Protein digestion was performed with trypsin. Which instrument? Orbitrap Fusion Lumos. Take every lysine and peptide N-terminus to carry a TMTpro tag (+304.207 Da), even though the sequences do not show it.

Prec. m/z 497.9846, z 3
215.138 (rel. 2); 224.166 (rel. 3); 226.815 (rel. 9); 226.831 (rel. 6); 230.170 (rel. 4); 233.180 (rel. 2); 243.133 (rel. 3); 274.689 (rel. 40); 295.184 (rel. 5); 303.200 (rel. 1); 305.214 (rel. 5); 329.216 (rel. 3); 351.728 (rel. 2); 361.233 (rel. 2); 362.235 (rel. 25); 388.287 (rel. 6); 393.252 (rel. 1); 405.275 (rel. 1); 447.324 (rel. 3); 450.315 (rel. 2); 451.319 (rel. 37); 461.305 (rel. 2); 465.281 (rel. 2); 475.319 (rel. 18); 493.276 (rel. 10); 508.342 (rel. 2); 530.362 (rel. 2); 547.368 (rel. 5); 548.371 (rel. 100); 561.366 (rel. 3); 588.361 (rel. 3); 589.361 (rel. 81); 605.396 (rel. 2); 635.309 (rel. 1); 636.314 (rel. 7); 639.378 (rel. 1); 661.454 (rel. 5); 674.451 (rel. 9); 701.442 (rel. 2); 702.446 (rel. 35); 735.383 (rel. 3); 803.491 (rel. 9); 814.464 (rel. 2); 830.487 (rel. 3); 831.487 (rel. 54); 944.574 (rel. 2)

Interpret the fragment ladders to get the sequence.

The precursor's neutral mass is 1490.932 Da, given m/z 497.9846 and charge 3+.

Here is the y series, read from the C-terminus and starting from water plus a proton (19.018):
y1 451.319: +432.301 = K(+304.21)
y2 548.371: +97.052 = P
y3 661.454: +113.083 = L/I
Interval from the last y ion to the full peptide (MH+): 830.49 = a stretch of undetermined residues

b ladder as read from the N-terminus, with a proton (1.007) as the base:
b1 362.235: +361.228 = G with the terminal +304.21
b2 475.319: +113.084 = L/I
b3 589.361: +114.042 = N
b4 702.446: +113.085 = L/I
b5 831.487: +129.041 = E
b6 944.574: +113.087 = L/I
The gap from the last b ion to the whole peptide (MH+, less water) is 529.35, which corresponds to a gap, perhaps K(+304.21) + P

Assigned peptide GINLEIPK, theoretical mass 1490.932 Da. Note that the steps do not separate L from I.

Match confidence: almost certain
Ions assigned:
215.138,int(LE-CO)
243.133,int(LE)
274.689,y2++
305.214,tag ion
362.235,b1
447.324,a2
451.319,y1
475.319,b2
530.362,y2-H2O
548.371,y2
561.366,a3
589.361,b3
661.454,y3
674.451,a4
702.446,b4
803.491,a5
814.464,b5-NH3
831.487,b5
944.574,b6